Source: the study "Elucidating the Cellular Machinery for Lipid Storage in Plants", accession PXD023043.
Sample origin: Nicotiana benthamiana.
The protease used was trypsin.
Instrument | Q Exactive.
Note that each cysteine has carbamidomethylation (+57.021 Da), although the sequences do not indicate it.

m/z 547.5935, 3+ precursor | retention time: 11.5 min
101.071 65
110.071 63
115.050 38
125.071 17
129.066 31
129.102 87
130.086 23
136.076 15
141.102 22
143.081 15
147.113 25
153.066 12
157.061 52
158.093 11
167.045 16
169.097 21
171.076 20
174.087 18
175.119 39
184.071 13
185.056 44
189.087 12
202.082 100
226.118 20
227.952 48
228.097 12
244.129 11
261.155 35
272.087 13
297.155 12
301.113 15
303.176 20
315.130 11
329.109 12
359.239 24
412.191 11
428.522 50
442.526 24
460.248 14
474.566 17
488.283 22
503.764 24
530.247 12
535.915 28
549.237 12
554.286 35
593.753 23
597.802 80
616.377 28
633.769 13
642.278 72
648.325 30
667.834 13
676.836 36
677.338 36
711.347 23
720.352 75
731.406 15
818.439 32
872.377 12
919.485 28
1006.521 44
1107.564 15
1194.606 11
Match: SNSGTSTSTSDKEAIR - confident
Modifications: none
Theoretical neutral mass: 1639.7649 Da
Share of listed intensity explained: 48%
Bond coverage: 13 of 15
Precursor neutral mass: 1639.759 Da
Order not shown by the fragments: S1-N2, A14-I15
Annotation:
175.119	y1
359.239	y3
488.283	y4
616.377	y5
731.406	y6
818.439	y7
919.485	y8
460.248	y8^2
1006.521	y9
503.764	y9^2
1107.564	y10
554.286	y10^2
1194.606	y11
597.802	y11^2
648.325	y12^2
676.836	y13^2
720.352	y14^2
202.082	b2
158.093	y1-NH3
667.834	y13-H2O^2
711.347	y14-H2O^2
184.071	b2-H2O
185.056	b2-NH3
272.087	b3-NH3
329.109	b4-NH3
174.087	a2
171.076	internal-TS-H2O
189.087	internal-TS
244.129	internal-DK
677.338	y13^2 13C